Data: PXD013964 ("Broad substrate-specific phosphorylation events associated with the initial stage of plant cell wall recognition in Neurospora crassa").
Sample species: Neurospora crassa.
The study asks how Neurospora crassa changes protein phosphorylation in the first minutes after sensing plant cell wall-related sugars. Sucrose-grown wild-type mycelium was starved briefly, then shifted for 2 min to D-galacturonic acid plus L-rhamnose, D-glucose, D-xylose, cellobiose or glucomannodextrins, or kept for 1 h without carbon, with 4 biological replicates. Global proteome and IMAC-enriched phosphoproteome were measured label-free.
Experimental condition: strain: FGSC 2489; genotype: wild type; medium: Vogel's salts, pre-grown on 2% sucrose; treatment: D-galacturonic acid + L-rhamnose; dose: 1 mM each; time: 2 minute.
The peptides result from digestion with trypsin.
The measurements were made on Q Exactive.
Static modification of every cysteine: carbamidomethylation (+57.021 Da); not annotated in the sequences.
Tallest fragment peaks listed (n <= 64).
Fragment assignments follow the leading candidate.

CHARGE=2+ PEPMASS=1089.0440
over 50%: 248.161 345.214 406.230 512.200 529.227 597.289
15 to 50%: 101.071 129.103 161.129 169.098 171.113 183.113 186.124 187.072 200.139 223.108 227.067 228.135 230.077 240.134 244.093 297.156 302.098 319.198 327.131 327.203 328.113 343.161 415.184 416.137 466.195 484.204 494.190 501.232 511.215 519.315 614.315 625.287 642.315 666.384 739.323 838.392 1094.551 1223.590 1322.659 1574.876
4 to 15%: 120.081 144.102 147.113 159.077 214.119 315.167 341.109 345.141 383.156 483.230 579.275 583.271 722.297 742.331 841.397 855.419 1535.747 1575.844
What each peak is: nothing assigned
Best candidate: unknown